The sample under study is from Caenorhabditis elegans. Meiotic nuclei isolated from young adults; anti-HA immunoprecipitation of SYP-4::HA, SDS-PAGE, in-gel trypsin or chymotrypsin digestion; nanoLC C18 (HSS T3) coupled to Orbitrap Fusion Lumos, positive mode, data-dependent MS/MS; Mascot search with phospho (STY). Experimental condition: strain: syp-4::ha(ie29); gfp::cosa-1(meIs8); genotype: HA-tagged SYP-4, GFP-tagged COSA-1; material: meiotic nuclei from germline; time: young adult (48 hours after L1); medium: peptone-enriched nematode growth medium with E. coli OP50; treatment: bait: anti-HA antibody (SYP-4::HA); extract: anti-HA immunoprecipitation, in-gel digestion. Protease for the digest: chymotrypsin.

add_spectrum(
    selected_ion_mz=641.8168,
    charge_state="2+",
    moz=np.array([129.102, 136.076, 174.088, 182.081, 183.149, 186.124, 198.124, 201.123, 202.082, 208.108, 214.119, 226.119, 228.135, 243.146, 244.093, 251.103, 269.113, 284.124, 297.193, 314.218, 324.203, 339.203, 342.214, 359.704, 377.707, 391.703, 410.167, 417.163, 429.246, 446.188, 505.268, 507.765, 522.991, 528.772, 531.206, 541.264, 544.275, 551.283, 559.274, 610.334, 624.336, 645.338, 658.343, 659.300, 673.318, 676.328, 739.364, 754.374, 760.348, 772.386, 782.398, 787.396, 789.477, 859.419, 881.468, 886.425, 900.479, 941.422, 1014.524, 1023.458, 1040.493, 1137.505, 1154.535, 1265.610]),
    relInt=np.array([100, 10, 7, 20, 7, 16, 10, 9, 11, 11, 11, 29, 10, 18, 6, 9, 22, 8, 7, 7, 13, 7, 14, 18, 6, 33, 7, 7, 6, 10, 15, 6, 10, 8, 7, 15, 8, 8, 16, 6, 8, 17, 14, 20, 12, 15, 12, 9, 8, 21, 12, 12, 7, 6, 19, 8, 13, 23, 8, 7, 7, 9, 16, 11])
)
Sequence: KNVSDDKLNSY
Conf.: confident
Calculated monoisotopic mass: 1281.6201 Da
Precursor error: -0.8 ppm
Matched intensity: 38%
Precursor neutral mass: 1281.619 Da
Stretches of unproven order: none
Peaks accounted for:
136.076	Imm-Y
182.081	y(1)+
226.119	b(2)-NH3+
243.146	b(2)+
251.103	y(2)-H2O+
269.113	y(2)+
314.218	a(3)+
324.203	b(3)-H2O+
342.214	b(3)+
417.163	VSDD internal
429.246	b(4)+
446.188	SDDK internal
507.765	b(9)++
544.275	b(5)+
551.283	b(10)++
624.336	y(5)+
659.300	b(6)+
739.364	y(6)+
787.396	b(7)+
900.479	b(8)+
941.422	y(8)+
1014.524	b(9)+
1023.458	y(9)-NH3+
1040.493	y(9)+
1137.505	y(10)-NH3+
1154.535	y(10)+